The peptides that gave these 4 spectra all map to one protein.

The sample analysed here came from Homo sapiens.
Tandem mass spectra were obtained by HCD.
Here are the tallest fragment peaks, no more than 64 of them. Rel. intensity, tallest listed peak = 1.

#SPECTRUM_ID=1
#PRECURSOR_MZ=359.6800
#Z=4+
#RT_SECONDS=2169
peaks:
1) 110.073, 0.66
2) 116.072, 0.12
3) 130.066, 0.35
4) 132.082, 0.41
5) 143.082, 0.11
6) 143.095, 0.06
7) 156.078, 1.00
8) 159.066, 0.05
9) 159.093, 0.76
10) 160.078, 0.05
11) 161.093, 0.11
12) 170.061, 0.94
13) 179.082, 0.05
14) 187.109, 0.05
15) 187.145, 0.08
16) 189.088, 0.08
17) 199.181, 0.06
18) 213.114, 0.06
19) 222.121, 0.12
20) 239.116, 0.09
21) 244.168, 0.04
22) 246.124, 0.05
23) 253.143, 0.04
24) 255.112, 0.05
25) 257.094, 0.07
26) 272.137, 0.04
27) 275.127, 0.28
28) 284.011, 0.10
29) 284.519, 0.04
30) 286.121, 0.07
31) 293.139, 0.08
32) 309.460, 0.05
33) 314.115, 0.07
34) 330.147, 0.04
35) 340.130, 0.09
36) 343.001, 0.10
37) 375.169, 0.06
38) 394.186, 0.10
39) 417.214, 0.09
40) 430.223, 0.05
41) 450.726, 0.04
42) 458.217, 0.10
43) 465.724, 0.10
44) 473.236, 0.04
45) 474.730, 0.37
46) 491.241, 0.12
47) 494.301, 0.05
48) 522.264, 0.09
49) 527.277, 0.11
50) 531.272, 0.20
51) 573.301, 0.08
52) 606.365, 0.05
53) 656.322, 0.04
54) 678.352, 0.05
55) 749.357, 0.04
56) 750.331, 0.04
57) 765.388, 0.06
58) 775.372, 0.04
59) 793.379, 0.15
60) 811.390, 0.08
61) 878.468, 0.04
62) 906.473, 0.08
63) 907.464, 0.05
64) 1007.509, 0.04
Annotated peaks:
ion	m/z
y1+ +H	156.078
y2+ +H	293.139
y3+ +T	394.186
y4+ +P	491.241
y4++	246.124
y6++ +RW	417.214
y7++ +D	474.730
y8++ +I	531.272
b3+ +WST	375.169
b7++	473.236
y2-H2O+	275.127
y7-H2O++	465.724
y8-H2O++	522.264
ST-CO internal	161.093
ST internal	189.088
TH internal	239.116
DR internal	272.137
DRW internal	458.217
imm. H	110.073
imm. W	159.093
Proposed sequence: WSTIDRWPTHH
Confidence: confident, 99%
Could also be: nothing close

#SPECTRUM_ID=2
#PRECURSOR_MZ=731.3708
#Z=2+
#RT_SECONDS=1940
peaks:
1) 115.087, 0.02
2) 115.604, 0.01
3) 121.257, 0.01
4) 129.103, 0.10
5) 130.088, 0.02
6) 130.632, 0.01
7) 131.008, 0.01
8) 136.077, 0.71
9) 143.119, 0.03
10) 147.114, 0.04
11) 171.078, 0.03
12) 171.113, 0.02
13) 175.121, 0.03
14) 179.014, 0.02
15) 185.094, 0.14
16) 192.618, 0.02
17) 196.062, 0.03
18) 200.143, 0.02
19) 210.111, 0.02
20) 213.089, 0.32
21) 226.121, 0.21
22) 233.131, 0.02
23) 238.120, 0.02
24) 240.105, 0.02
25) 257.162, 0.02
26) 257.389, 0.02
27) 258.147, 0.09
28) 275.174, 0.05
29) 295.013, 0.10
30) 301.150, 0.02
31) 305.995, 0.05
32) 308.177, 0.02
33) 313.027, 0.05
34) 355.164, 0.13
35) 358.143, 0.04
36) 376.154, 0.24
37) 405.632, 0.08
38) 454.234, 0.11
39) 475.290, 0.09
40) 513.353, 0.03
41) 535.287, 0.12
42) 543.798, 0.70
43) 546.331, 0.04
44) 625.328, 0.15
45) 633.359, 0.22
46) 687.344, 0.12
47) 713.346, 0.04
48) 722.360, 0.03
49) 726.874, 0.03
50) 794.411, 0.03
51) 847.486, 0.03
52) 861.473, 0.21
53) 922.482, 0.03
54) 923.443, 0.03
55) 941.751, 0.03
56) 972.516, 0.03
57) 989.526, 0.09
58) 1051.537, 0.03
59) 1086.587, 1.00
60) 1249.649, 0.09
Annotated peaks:
ion	m/z
y1+ +K	147.114
y2+ +Q	275.174
y4+ +TV	475.290
y5+ +A	546.331
y6+ +S	633.359
y8+ +EV	861.473
y9+ +Q	989.526
y10+ +P	1086.587
y10++	543.798
y11+ +Y	1249.649
y11++	625.328
b2+ +DP	213.089
b3+ +Y	376.154
y1-H2O+	129.103
y1-NH3+	130.088
y2-H2O+	257.162
y2-NH3+	258.147
y6-H2O++	308.177
y9-NH3+	972.516
y10-NH3++	535.287
b3-H2O+	358.143
a2+	185.094
prec-H2O++	722.360
PQ internal	226.121
PQE internal	355.164
PQEV internal	454.234
imm. Y	136.077
Proposed sequence: DPYPQEVSATVQK
Confidence: confident, 99%
Could also be: nothing close

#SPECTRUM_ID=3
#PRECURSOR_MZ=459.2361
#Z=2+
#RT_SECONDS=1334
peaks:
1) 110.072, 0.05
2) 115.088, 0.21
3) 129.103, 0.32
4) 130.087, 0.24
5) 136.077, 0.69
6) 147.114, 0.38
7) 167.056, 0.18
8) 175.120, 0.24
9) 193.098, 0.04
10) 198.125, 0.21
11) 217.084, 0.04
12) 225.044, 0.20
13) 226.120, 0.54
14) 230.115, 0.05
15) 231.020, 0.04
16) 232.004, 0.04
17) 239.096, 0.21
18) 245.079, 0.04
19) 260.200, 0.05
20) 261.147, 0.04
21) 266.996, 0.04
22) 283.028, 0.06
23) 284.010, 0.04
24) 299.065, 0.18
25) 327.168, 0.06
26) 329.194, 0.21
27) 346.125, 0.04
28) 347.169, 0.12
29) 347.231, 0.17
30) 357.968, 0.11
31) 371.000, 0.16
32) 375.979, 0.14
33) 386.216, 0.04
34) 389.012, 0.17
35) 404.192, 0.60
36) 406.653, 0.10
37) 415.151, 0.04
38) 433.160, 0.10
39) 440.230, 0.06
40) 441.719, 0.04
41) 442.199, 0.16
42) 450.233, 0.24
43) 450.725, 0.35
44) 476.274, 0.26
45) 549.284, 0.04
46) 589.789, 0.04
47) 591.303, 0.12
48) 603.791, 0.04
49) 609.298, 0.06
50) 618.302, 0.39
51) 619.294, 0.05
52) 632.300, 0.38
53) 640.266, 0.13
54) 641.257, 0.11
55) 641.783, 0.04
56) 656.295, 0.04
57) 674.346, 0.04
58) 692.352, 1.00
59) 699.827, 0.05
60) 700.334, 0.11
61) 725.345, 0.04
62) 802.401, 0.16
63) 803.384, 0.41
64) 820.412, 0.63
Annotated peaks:
ion	m/z
y1+ +K	147.114
y2+ +I	260.200
y3+ +S	347.231
y4+ +E	476.274
y5+ +D	591.303
y6+ +T	692.352
y7+ +Q	820.412
b2+ +PQ	226.120
b3+ +T	327.168
b4+ +D	442.199
y1-H2O+	129.103
y1-NH3+	130.087
y6-H2O+	674.346
y7-H2O+	802.401
y7-NH3+	803.384
b6-H2O+	640.266
a2+	198.125
prec-H2O++	450.233
prec-NH3++	450.725
TD internal	217.084
QT internal	230.115
DE internal	245.079
TDE internal	346.125
TDES internal	433.160
Proposed sequence: PQTDESIK
Confidence: confident, 99%
Could also be: nothing close

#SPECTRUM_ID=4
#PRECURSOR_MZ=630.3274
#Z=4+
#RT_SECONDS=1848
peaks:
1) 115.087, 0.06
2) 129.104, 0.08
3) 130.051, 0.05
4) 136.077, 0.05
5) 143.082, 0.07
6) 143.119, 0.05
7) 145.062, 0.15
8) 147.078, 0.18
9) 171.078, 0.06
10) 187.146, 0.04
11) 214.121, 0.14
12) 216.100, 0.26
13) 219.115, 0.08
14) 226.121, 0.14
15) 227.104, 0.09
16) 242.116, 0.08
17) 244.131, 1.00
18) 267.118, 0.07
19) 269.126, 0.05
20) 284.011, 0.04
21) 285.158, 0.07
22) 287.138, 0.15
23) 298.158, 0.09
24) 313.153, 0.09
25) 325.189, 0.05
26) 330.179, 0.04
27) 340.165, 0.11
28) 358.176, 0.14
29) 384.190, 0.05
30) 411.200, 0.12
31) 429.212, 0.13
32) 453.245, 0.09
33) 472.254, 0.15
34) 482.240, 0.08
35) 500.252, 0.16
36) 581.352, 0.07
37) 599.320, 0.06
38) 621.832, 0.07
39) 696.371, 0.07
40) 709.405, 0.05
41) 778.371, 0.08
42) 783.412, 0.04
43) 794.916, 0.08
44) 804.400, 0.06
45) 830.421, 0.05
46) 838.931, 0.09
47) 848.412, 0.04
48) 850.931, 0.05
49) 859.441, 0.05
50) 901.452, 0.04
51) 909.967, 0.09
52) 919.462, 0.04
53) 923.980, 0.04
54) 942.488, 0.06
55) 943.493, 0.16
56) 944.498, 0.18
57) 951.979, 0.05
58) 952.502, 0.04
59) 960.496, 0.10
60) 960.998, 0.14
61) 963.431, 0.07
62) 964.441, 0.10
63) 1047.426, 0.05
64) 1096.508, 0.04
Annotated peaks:
ion	m/z
y1+ +Q	147.078
y2+ +P	244.131
y6+	696.371
y15++	794.916
y16++ +E	859.441
y17++ +T	909.967
b2+ +SG	145.062
b3+ +A	216.100
b4+ +A	287.138
b5+ +A	358.176
b6+ +A	429.212
b7+ +A	500.252
b8+ +V	599.320
b21++	960.496
y1-NH3+	130.051
y2-H2O+	226.121
y2-NH3+	227.104
y16-NH3++	850.931
y17-NH3++	901.452
b4-H2O+	269.126
b5-H2O+	340.165
b6-H2O+	411.200
b7-H2O+	482.240
b10-H2O+	783.412
b21-NH3++	951.979
a5+	330.179
a7+	472.254
AA-CO internal	115.087
AA internal	143.082
AAA internal	214.121
AAAA internal	285.158
PQV internal	325.189
b21++ isotope	960.998
Proposed sequence: SGAAAAAVTTETAQHAQGAKPQVQPQ
Confidence: confident, 99%
Could also be: nothing close

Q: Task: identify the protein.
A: Ferrochelatase, mitochondrial (FECH, P22830).

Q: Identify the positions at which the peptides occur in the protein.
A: SGAAAAAVTTETAQHAQGAKPQVQPQ (38-63), WSTIDRWPTHH (221-231), DPYPQEVSATVQK (274-286), PQTDESIK (313-320).

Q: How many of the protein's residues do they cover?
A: They cover 14% of the protein, 58 of its 423 residues.